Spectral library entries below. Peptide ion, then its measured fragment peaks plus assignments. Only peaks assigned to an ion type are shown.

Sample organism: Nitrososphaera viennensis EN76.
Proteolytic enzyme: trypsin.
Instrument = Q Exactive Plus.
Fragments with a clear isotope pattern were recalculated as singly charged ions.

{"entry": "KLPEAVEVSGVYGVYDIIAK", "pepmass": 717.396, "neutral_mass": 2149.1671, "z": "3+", "peak_list": [
  {"x": 218.150, "rel": 152, "label": "y2"},
  {"x": 221.091, "rel": 70, "label": "YG internal"},
  {"x": 227.102, "rel": 33, "label": "PE internal"},
  {"x": 298.141, "rel": 170, "label": "PEA internal"},
  {"x": 320.158, "rel": 54, "label": "GVY internal"},
  {"x": 331.233, "rel": 49, "label": "y3"},
  {"x": 397.206, "rel": 100, "label": "PEAV internal"},
  {"x": 435.186, "rel": 37, "label": "GVYD internal"},
  {"x": 444.320, "rel": 65, "label": "y4"},
  {"x": 526.247, "rel": 77, "label": "PEAVE internal"},
  {"x": 539.318, "rel": 63, "label": "b5"},
  {"x": 559.341, "rel": 62, "label": "y5"},
  {"x": 638.387, "rel": 71, "label": "b6"},
  {"x": 722.408, "rel": 333, "label": "y6"},
  {"x": 767.434, "rel": 205, "label": "b7"},
  {"x": 821.473, "rel": 64, "label": "y7"},
  {"x": 866.495, "rel": 46, "label": "b8"},
  {"x": 878.498, "rel": 999, "label": "y8"},
  {"x": 1010.551, "rel": 505, "label": "b10"},
  {"x": 1041.561, "rel": 762, "label": "y9"},
  {"x": 1109.619, "rel": 259, "label": "b11"}
]}
Posterior probability: 0.99

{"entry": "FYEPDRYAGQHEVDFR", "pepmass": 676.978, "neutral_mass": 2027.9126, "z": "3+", "peak_list": [
  {"x": 175.119, "rel": 87, "label": "y1"},
  {"x": 283.144, "rel": 647, "label": "a2"},
  {"x": 293.113, "rel": 26, "label": "YE internal"},
  {"x": 305.162, "rel": 20, "label": "y2-NH3"},
  {"x": 311.139, "rel": 165, "label": "b2"},
  {"x": 322.187, "rel": 999, "label": "y2"},
  {"x": 440.183, "rel": 19, "label": "b3"},
  {"x": 481.207, "rel": 27, "label": "HEVD internal"},
  {"x": 536.282, "rel": 84, "label": "y4"},
  {"x": 665.326, "rel": 116, "label": "y5"},
  {"x": 747.319, "rel": 28, "label": "b12++"},
  {"x": 786.377, "rel": 15, "label": "y13-H2O++"},
  {"x": 786.863, "rel": 35, "label": "y13-NH3++"},
  {"x": 788.349, "rel": 14, "label": "b13-NH3++"},
  {"x": 802.388, "rel": 50, "label": "y6"},
  {"x": 850.886, "rel": 16, "label": "y14-H2O++"},
  {"x": 1058.506, "rel": 17, "label": "y9"},
  {"x": 1227.559, "rel": 109, "label": "b10"},
  {"x": 1589.740, "rel": 429, "label": "y13"},
  {"x": 1707.749, "rel": 86, "label": "b14"},
  {"x": 1718.789, "rel": 221, "label": "y14"},
  {"x": 1881.861, "rel": 76, "label": "y15"}
]}
Posterior probability: 0.99

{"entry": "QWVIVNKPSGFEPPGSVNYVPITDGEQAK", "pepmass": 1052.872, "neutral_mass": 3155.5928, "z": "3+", "peak_list": [
  {"x": 287.150, "rel": 122, "label": "a2"},
  {"x": 297.135, "rel": 43, "label": "b2-H2O"},
  {"x": 298.118, "rel": 35, "label": "b2-NH3"},
  {"x": 315.146, "rel": 151, "label": "b2"},
  {"x": 339.166, "rel": 34, "label": "PPGS internal"},
  {"x": 346.209, "rel": 31, "label": "y3"},
  {"x": 377.181, "rel": 26, "label": "VNY internal"},
  {"x": 396.203, "rel": 39, "label": "b3-H2O"},
  {"x": 397.187, "rel": 91, "label": "b3-NH3"},
  {"x": 414.213, "rel": 165, "label": "b3"},
  {"x": 509.288, "rel": 40, "label": "b4-H2O"},
  {"x": 510.273, "rel": 78, "label": "b4-NH3"},
  {"x": 518.223, "rel": 54, "label": "PSGFE internal"},
  {"x": 527.297, "rel": 41, "label": "b4"},
  {"x": 532.272, "rel": 116, "label": "y5"},
  {"x": 552.275, "rel": 47, "label": "PPGSVN internal"},
  {"x": 647.306, "rel": 38, "label": "y6"},
  {"x": 748.349, "rel": 99, "label": "y7"},
  {"x": 958.484, "rel": 999, "label": "y9"},
  {"x": 1057.554, "rel": 143, "label": "y10"},
  {"x": 1220.614, "rel": 81, "label": "y11"},
  {"x": 1334.666, "rel": 152, "label": "y12"},
  {"x": 1368.701, "rel": 176, "label": "b12-NH3"},
  {"x": 1433.730, "rel": 26, "label": "y13"},
  {"x": 1674.821, "rel": 38, "label": "y16"},
  {"x": 1675.835, "rel": 46, "label": "y16 M+1"},
  {"x": 1771.888, "rel": 483, "label": "y17"}
]}
Posterior probability: 0.99

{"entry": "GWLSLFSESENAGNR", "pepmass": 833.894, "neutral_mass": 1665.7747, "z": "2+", "peak_list": [
  {"x": 120.081, "rel": 107, "label": "F immonium"},
  {"x": 159.092, "rel": 147, "label": "W immonium"},
  {"x": 173.128, "rel": 58, "label": "LS-CO internal"},
  {"x": 175.119, "rel": 57, "label": "y1"},
  {"x": 201.123, "rel": 115, "label": "LS internal"},
  {"x": 216.113, "rel": 209, "label": "a2"},
  {"x": 244.108, "rel": 995, "label": "b2"},
  {"x": 346.184, "rel": 74, "label": "y3"},
  {"x": 357.191, "rel": 162, "label": "b3"},
  {"x": 387.201, "rel": 50, "label": "WLS internal"},
  {"x": 417.220, "rel": 75, "label": "y4"},
  {"x": 426.213, "rel": 271, "label": "b4-H2O"},
  {"x": 444.224, "rel": 128, "label": "b4"},
  {"x": 531.264, "rel": 95, "label": "y5"},
  {"x": 539.298, "rel": 48, "label": "b5-H2O"},
  {"x": 660.305, "rel": 86, "label": "y6"},
  {"x": 747.338, "rel": 310, "label": "y7"},
  {"x": 876.381, "rel": 185, "label": "y8"},
  {"x": 945.407, "rel": 31, "label": "y9-H2O"},
  {"x": 963.413, "rel": 769, "label": "y9"},
  {"x": 1092.476, "rel": 46, "label": "y10-H2O"},
  {"x": 1093.458, "rel": 40, "label": "y10-NH3"},
  {"x": 1110.481, "rel": 999, "label": "y10"},
  {"x": 1223.567, "rel": 299, "label": "y11"},
  {"x": 1292.580, "rel": 31, "label": "y12-H2O"},
  {"x": 1310.598, "rel": 647, "label": "y12"},
  {"x": 1423.684, "rel": 124, "label": "y13"}
]}
Posterior probability: 0.99